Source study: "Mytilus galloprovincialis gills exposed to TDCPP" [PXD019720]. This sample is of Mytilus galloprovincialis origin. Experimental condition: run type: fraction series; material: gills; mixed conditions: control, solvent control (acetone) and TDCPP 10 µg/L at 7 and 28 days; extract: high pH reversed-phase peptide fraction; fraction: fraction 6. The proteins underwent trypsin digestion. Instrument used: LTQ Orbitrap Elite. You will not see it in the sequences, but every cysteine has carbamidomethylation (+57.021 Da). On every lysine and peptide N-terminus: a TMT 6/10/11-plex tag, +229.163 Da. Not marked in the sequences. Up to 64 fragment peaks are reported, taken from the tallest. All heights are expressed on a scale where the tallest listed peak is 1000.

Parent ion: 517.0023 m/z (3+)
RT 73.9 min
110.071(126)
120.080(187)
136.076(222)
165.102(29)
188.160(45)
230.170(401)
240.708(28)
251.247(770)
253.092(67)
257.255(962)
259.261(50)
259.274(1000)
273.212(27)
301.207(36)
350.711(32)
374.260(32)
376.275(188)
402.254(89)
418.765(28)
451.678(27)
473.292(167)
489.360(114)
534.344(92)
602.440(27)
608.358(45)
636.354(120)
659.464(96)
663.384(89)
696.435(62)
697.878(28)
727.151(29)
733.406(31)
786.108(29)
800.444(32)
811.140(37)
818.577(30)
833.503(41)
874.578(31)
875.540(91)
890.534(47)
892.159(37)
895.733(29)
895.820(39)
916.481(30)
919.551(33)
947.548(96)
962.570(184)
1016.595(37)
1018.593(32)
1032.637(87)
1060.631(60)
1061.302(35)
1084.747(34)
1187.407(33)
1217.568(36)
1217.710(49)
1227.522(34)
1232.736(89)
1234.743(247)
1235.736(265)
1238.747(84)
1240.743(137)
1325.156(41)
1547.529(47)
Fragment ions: y1 (376.28), y2 (489.36), y3 (602.44), y4 (659.46), y6 (875.54), y7 (962.57), b4 (890.53), b5 (947.55), b6 (1060.63), a6 (1032.64), whole tag (230.17)
Proposed sequence: KSSEGILK - high, 90%
Calculated mass: 1547.9855 Da; Precursor error: -0.3 ppm; Share of listed intensity explained: 19%; Cleavages seen: 6 of 7; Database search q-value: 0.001; Protein: non-specific serine/threonine protein kinase (MGAL_10B001081, A0A8B6HD03); Protein positions: 156-163; Taxon: Mytilus galloprovincialis; Neutral mass: 1547.985 Da; Order not shown by the fragments: S3-E4